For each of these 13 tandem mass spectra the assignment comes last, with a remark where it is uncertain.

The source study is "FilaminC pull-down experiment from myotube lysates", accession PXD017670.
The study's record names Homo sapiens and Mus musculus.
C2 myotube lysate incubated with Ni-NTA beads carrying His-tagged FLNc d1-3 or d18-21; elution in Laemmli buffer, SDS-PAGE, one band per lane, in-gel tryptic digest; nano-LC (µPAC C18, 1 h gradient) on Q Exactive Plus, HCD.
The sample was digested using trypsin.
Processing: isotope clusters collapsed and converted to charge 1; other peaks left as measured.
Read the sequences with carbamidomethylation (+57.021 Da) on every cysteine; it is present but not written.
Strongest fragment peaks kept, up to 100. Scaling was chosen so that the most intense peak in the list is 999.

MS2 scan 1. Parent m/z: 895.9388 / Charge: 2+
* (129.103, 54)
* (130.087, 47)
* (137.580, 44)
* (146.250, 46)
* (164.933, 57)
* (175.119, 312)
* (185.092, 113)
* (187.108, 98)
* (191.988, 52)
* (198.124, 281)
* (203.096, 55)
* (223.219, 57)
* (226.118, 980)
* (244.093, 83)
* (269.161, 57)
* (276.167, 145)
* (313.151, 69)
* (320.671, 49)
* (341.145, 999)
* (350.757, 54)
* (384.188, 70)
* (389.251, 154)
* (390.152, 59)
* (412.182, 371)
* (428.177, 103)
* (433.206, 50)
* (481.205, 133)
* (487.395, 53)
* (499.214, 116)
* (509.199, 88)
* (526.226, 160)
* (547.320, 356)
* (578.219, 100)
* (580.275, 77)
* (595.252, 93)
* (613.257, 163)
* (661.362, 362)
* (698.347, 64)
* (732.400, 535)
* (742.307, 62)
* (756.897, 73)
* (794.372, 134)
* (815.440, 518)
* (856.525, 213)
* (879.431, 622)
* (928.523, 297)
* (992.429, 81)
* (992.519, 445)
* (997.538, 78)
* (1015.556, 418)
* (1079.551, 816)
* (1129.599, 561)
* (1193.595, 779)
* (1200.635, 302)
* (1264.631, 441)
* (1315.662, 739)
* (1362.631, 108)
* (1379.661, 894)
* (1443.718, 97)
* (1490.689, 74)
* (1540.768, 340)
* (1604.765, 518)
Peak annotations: 175.119 y1, 185.092 internal-SP, 187.108 b2, 198.124 internal-PQ-CO, 226.118 internal-PQ, 244.093 internal-QD, 276.167 y2, 313.151 internal-SPQ, 341.145 internal-PQD, 389.251 y3, 412.182 internal-PQDA, 428.177 internal-SPQD, 526.226 internal-PQDAN, 547.320 y5, 580.275 b6-H2O, 613.257 internal-PQDANS, 661.362 y6, 732.400 y7, 794.372 y15-NH3++, 815.440 y8-CH4SO, 879.431 y8, 928.523 y9-CH4SO, 992.519 y9, 1015.556 y10-CH4SO, 1079.551 y10, 1129.599 y11-CH4SO, 1193.595 y11, 1200.635 y12-CH4SO, 1264.631 y12, 1315.662 y13-CH4SO, 1362.631 y13-NH3, 1379.661 y13, 1443.718 y14-CH4SO, 1490.689 y14-NH3, 1540.768 y15-CH4SO, 1604.765 y15
Proposed peptides:
1. VSPQDANSLM[Oxidation]ANGTLTR (99%)

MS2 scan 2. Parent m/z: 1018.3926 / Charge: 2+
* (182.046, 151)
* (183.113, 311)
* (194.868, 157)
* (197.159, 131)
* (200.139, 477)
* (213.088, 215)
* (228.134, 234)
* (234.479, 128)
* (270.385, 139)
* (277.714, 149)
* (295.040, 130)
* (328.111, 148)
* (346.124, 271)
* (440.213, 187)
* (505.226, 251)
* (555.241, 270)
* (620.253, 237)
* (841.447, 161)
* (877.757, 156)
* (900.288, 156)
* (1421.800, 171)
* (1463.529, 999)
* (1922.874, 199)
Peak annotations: 200.139 a2, 213.088 internal-DP, 228.134 b2, 328.111 internal-DPD, 346.124 internal-TED, 440.213 b4-H2O, 505.226 y5, 555.241 b5-H2O, 620.253 y6, 1463.529 y13
Proposed peptides:
1. QVTEDPDEEDEEDGDEGK (60%)

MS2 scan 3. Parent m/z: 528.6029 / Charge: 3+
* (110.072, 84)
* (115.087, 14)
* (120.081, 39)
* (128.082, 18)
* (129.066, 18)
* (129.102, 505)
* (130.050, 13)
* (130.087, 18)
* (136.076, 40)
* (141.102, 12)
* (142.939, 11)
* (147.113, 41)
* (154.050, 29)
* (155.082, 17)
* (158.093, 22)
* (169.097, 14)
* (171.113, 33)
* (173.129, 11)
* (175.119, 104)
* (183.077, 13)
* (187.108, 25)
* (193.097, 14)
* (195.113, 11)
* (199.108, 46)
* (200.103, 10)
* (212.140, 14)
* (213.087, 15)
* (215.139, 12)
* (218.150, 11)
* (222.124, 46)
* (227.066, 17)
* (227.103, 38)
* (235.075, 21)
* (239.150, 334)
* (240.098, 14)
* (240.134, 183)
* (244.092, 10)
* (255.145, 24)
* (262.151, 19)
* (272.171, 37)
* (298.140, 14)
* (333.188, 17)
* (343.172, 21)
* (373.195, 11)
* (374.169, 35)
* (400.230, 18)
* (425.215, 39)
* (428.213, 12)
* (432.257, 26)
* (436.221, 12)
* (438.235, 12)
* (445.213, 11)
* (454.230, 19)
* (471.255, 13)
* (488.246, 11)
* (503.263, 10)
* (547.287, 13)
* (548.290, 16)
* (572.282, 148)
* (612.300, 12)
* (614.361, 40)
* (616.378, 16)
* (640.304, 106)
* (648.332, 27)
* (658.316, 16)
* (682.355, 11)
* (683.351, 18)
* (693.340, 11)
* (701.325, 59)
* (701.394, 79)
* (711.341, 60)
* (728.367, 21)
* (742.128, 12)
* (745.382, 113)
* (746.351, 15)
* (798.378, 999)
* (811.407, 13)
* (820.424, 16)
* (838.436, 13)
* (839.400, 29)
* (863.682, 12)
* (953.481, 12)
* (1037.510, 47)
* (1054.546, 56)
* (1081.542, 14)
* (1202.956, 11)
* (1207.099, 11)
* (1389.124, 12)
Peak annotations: 110.072 imm H, 158.093 y1-NH3, 175.119 y1, 212.140 b2-CH4SO, 255.145 y2-NH3, 272.171 y2, 400.230 y3, 503.263 b4, 614.361 y5, 682.355 b6-CH4SO, 701.394 y6, 746.351 b6, 953.481 y8, 1081.542 y9
Proposed peptides:
1. KM[Oxidation]NLQDHSTLQPR (90%)

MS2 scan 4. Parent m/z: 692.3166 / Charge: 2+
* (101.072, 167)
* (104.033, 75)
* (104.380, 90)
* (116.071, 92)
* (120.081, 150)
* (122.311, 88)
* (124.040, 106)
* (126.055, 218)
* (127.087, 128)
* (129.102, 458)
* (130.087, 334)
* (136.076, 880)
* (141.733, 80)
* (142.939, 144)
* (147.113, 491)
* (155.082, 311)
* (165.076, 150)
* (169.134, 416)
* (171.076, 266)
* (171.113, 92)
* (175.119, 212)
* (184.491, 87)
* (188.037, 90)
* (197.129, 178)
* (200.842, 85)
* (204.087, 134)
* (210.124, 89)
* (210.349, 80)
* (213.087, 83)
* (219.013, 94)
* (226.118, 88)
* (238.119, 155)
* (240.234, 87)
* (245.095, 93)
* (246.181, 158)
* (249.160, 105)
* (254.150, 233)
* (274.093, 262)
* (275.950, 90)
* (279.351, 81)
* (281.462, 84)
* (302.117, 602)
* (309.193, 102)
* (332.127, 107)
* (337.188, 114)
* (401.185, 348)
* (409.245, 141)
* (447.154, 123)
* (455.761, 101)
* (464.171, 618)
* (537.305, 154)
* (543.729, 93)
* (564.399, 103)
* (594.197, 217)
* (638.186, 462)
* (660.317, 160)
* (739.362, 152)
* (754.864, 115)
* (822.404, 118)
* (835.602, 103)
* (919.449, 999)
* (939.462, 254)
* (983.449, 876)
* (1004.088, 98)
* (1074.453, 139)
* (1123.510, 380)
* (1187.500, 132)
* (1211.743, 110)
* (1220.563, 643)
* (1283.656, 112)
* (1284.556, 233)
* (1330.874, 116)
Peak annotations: 101.072 imm Q, 129.102 y1-H2O, 130.087 y1-NH3, 136.076 imm Y, 147.113 y1, 169.134 a2, 197.129 b2, 246.181 y2, 254.150 b3, 302.117 internal-PGM[Oxidation], 332.127 internal-PM[Oxidation]S, 337.188 b4-CH4SO, 401.185 b4, 409.245 y3, 447.154 internal-PM[Oxidation]SD, 537.305 y4, 660.317 precursor-CH4SO++, 739.362 y6, 822.404 y7-CH4SO, 919.449 y8-CH4SO, 983.449 y8, 1074.453 b10-CH4SO, 1123.510 y10-CH4SO, 1187.500 y10, 1220.563 y11-CH4SO, 1284.556 y11
Proposed peptides:
1. VPGM[Oxidation]PM[Oxidation]SDQYVK (99%)

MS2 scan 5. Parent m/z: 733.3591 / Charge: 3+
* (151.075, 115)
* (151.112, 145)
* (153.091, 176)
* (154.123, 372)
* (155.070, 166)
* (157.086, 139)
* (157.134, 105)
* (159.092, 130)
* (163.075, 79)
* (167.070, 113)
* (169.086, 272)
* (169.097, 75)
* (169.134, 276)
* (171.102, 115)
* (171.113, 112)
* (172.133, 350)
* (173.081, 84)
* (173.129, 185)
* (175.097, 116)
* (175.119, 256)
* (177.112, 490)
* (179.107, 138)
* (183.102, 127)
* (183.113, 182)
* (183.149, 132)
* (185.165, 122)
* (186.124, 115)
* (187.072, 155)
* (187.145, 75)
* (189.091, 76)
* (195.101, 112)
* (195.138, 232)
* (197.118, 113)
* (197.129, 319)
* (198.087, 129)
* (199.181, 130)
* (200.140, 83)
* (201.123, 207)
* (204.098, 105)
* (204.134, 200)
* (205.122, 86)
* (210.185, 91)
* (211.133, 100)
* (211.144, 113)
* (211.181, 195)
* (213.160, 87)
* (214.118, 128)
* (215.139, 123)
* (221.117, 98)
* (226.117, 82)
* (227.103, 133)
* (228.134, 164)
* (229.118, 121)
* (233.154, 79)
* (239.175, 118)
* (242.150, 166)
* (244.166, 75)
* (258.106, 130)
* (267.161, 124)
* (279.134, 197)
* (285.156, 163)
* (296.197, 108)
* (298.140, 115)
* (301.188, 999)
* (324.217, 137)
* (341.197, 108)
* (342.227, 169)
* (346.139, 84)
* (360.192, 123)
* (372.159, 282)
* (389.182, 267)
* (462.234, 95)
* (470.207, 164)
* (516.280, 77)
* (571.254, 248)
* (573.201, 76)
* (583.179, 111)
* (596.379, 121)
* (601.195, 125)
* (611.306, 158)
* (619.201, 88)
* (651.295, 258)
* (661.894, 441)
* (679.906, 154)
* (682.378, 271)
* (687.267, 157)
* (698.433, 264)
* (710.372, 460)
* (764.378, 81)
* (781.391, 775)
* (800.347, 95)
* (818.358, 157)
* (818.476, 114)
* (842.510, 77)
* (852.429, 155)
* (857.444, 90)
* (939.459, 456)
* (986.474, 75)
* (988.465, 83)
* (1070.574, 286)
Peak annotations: 215.139 a2, 372.159 b3-H2O, 470.207 y3, 571.254 y4, 687.267 b6-H2O, 781.391 y6, 800.347 b7-H2O, 818.358 b7, 852.429 y7, 939.459 y8, 988.465 b9
Proposed peptides:
1. ELM[Oxidation]GEEILGASLSAPLTCYK (90%)

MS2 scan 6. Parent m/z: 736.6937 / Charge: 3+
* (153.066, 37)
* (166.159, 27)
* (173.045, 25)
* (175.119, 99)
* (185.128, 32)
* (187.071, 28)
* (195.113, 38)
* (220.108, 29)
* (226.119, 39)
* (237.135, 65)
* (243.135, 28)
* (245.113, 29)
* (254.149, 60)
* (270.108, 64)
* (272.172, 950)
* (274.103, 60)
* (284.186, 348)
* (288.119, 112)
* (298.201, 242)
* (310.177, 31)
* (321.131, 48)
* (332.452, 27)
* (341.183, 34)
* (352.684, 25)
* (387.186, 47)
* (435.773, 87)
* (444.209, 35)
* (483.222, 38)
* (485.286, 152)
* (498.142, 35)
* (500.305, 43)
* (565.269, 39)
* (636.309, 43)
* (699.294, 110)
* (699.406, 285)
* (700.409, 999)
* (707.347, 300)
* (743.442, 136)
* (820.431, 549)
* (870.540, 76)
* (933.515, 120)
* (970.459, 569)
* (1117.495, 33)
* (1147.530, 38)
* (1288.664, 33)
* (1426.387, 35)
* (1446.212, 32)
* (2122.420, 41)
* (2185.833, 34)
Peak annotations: 175.119 y1, 185.128 internal-AI, 226.119 internal-PGA, 237.135 b2, 272.172 y2, 483.222 internal-PGAQE, 565.269 b5, 636.309 b6, 707.347 b7, 820.431 b8, 933.515 b9, 970.459 y9, 1117.495 y10
Proposed peptides:
1. VHAQEAAIIASM[Oxidation]PGAQETDPR (99%)

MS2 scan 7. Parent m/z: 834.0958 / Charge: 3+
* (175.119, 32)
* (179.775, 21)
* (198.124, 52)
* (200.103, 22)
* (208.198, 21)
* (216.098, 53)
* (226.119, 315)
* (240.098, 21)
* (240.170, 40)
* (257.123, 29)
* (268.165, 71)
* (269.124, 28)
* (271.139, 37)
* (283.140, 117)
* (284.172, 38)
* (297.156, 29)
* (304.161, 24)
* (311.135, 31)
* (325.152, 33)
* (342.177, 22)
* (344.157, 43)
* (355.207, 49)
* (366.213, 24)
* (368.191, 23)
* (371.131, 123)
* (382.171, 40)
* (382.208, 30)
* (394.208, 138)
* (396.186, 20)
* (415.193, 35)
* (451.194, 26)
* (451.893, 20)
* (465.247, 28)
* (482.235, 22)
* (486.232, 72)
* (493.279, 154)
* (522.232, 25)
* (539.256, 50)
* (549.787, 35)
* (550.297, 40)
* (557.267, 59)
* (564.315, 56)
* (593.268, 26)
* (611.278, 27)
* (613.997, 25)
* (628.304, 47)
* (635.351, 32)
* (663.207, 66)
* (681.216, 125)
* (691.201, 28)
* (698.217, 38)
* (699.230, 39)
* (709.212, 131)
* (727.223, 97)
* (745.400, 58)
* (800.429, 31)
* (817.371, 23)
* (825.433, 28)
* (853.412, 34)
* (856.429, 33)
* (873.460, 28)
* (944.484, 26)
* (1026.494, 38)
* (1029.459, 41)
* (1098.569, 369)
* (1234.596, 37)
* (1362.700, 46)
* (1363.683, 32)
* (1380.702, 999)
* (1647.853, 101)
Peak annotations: 198.124 internal-PQ-CO, 200.103 internal-QA, 216.098 internal-SQ, 226.119 internal-PQ, 257.123 internal-QQ, 268.165 internal-PAV, 269.124 b3-H2O, 271.139 internal-QAA, 283.140 internal-PGQ, 284.172 y2, 297.156 internal-APQ, 342.177 internal-QAAA, 344.157 internal-SQQ, 355.207 y3, 368.191 internal-AAPQ, 382.208 internal-VPGQ, 394.208 internal-APQP, 415.193 b4, 482.235 internal-QPQQ, 486.232 b5, 493.279 internal-PQPAV, 539.256 b6-H2O, 549.787 y10++, 550.297 internal-PAVPGQ, 557.267 b6, 611.278 b7-NH3, 628.304 b7, 745.400 y7, 853.412 b9, 856.429 y8-NH3, 873.460 y8, 1098.569 y10, 1362.700 y13-H2O, 1363.683 y13-NH3, 1380.702 y13, 1647.853 y16
Proposed peptides:
1. ASQQAAAPQPAVPGQPQQGSFVAHK (90%)

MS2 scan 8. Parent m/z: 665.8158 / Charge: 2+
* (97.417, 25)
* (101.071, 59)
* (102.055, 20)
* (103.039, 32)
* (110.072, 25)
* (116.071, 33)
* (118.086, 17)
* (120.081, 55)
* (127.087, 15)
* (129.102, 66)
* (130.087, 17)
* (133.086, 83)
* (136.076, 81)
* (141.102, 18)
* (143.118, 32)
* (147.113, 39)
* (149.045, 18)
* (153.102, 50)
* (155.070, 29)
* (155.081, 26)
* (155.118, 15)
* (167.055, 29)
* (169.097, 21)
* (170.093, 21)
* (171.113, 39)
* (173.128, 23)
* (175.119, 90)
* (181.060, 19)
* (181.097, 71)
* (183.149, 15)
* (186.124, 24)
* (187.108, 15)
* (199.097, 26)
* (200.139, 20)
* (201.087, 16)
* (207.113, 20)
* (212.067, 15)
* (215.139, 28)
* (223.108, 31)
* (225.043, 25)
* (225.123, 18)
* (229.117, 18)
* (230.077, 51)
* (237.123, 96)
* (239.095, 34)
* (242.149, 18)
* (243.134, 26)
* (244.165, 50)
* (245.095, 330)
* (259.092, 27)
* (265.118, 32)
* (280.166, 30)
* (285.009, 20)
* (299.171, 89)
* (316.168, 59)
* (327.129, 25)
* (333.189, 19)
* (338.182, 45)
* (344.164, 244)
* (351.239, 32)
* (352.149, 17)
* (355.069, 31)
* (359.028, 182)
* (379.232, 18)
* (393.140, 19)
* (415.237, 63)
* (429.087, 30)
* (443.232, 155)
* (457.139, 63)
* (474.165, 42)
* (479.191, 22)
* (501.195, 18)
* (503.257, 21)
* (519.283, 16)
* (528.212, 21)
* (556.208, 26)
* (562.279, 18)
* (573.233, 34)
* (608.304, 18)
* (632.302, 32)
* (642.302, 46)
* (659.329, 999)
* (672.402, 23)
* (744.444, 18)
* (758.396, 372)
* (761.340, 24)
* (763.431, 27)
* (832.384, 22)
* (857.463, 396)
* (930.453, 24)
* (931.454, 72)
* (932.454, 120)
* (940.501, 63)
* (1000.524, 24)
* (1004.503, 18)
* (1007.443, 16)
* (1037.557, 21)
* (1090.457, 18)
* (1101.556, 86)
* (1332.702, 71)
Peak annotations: 175.119 y1, 212.067 b2-H2O, 230.077 b2, 327.129 b3, 344.164 internal-PM[Oxidation]V, 443.232 internal-PM[Oxidation]VV, 457.139 b4-NH3, 474.165 b4, 556.208 b5-NH3, 562.279 y4, 573.233 b5, 608.304 y10++, 642.302 y5-NH3, 659.329 y5, 758.396 y6, 857.463 y7, 940.501 y8-CH4SO, 1004.503 y8, 1037.557 y9-CH4SO, 1101.556 y9
Proposed peptides:
1. DNPM[Oxidation]VVPLCNR (99%)

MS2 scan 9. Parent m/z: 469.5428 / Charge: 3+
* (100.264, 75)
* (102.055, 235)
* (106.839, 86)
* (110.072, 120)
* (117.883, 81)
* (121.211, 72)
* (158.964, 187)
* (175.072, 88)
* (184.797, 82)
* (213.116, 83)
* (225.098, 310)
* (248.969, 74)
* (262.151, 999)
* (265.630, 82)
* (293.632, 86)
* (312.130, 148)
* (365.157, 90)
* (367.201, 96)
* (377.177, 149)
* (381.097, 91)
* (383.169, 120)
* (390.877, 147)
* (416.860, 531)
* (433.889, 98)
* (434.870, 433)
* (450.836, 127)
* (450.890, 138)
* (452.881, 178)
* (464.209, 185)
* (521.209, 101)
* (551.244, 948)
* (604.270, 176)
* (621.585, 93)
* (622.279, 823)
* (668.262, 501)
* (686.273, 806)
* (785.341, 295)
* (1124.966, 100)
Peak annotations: 102.055 imm E, 110.072 imm H, 175.072 internal-SS, 225.098 b2, 262.151 y2, 312.130 b3, 365.157 b4-H2O, 377.177 y3, 383.169 b4, 464.209 y4, 551.244 y5, 604.270 y6-H2O, 622.279 y6, 668.262 b7-H2O, 686.273 b7, 785.341 b8
Proposed peptides:
1. SHSASSEVASSDSR (99%)

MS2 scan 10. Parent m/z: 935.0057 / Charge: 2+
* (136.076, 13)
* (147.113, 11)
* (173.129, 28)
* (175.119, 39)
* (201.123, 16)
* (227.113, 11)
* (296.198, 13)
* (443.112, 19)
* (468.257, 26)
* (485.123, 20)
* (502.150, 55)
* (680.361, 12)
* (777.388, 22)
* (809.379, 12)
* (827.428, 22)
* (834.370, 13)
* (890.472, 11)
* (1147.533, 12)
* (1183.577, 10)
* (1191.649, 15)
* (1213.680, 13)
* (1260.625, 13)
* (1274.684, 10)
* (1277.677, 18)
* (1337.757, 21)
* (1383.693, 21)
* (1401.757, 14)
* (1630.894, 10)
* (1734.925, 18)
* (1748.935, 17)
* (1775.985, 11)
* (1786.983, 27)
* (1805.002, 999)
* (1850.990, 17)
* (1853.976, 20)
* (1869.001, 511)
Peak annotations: 175.119 y1, 468.257 b4, 777.388 b8-NH3, 1191.649 b12, 1274.684 b13-CH4SO, 1337.757 y14-CH4SO, 1401.757 y14, 1630.894 b17-CH4SO, 1869.001 precursor
Proposed peptides:
1. [Gln->pyro-Glu]-QISRPSAAGINLM[Oxidation]IGSVR (60%)

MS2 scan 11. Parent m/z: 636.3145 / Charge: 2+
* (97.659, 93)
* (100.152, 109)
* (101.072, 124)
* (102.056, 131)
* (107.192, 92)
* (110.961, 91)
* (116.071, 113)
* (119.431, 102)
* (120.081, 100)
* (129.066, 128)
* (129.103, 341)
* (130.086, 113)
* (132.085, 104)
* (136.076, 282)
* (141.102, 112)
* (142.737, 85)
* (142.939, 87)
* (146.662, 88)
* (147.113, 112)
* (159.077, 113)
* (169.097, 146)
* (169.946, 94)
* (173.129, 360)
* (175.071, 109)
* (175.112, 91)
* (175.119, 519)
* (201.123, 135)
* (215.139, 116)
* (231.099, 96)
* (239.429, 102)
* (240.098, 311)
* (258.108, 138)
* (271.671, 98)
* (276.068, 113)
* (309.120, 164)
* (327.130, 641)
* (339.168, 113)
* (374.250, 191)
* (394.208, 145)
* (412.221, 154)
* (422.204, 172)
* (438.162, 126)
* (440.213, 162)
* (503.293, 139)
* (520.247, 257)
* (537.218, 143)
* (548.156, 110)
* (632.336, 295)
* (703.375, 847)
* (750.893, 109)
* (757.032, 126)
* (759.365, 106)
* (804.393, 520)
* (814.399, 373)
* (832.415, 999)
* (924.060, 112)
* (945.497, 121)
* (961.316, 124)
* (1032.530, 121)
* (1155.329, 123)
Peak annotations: 101.072 imm Q, 102.056 imm E, 173.129 internal-SL-CO, 175.119 y1, 201.123 internal-SL, 240.098 b2, 309.120 b3-H2O, 327.130 b3, 374.250 y3, 412.221 a4, 422.204 b4-H2O, 440.213 b4, 503.293 y4, 632.336 y5, 703.375 y6, 814.399 y7-H2O, 832.415 y7, 945.497 y8, 1032.530 y9
Proposed peptides:
1. [Gln->pyro-Glu]-QQSLEAEEAKR (99%)

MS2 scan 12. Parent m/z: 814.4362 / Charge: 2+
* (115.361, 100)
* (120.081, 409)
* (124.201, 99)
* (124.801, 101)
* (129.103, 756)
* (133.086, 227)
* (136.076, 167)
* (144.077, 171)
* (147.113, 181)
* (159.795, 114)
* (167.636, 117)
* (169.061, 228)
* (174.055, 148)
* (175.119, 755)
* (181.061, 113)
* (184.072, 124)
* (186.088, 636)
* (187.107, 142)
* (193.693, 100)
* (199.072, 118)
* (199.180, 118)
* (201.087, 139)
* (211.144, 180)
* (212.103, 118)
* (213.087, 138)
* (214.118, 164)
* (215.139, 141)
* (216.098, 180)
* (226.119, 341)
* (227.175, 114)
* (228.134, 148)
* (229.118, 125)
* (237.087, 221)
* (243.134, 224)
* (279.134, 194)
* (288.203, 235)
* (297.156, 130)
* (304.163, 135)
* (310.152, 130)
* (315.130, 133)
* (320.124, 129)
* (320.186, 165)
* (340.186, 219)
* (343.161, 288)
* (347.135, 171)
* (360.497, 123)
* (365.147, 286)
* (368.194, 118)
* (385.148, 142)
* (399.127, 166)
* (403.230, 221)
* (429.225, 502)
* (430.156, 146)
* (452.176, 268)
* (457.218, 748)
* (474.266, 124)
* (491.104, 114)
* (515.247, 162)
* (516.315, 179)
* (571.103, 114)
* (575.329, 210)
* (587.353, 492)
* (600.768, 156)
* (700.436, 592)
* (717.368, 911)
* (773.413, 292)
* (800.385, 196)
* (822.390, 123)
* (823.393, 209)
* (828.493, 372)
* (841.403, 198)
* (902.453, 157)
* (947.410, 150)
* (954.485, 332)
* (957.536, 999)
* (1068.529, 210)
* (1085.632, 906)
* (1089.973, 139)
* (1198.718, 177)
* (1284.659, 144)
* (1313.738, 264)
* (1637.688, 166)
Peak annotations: 169.061 b2-NH3, 175.119 y1, 186.088 b2, 304.163 y2, 315.130 b3, 403.230 y3, 430.156 b4, 516.315 y4, 587.353 y5, 700.436 y6, 800.385 b7, 828.493 y7, 957.536 y8, 1085.632 y9, 1198.718 y10, 1313.738 y11
Proposed peptides:
1. GQEDLKEQLAIVER (99%)

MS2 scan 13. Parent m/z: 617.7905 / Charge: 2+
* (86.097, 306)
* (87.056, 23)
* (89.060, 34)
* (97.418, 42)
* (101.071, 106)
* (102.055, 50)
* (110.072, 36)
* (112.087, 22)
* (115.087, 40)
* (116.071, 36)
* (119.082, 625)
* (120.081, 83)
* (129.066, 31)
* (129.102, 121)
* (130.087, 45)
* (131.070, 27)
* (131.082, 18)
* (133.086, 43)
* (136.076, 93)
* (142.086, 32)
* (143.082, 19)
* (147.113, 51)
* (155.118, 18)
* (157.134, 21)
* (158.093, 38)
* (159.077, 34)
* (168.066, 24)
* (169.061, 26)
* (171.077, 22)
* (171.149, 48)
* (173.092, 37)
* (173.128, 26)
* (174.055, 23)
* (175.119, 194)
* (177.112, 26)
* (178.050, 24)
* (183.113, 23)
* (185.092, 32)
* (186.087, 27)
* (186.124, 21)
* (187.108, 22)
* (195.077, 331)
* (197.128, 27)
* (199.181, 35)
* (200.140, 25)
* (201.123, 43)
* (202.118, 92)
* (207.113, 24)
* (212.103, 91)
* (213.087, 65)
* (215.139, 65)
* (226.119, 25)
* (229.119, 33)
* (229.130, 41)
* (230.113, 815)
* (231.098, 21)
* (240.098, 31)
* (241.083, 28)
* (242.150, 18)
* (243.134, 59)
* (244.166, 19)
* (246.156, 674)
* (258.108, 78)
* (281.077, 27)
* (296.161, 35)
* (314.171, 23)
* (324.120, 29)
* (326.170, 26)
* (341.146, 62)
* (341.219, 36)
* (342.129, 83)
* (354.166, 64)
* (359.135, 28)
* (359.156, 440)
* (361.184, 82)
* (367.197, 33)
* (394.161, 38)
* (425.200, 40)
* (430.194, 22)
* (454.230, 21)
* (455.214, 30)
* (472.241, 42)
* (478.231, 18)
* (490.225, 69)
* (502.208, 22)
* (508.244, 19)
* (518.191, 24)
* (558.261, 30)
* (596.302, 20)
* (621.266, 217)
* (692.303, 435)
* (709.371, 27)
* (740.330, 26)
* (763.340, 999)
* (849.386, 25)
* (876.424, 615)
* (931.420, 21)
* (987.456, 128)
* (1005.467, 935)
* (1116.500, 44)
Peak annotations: 86.097 imm L/I, 101.071 imm Q, 102.055 imm E, 112.087 imm R-NH3, 115.087 internal-AA-CO, 143.082 internal-AA, 158.093 y1-NH3, 175.119 y1, 202.118 a2, 212.103 b2-H2O, 213.087 b2-NH3, 215.139 internal-EL-CO, 229.130 y2-NH3, 230.113 b2, 240.098 internal-QE-H2O, 243.134 internal-EL, 246.156 y2, 258.108 internal-QE, 296.161 internal-ELA-H2O, 314.171 internal-ELA, 341.146 b3-H2O, 342.129 b3-NH3, 359.156 b3, 361.184 y3, 454.230 b4-H2O, 455.214 b4-NH3, 472.241 b4, 490.225 y4, 558.261 y10-H2O++, 596.302 b6-H2O, 621.266 y5, 692.303 y6, 763.340 y7, 876.424 y8, 987.456 y9-H2O, 1005.467 y9, 1116.500 y10-NH3
Proposed peptides:
1. TQELAAMEDAR (99%)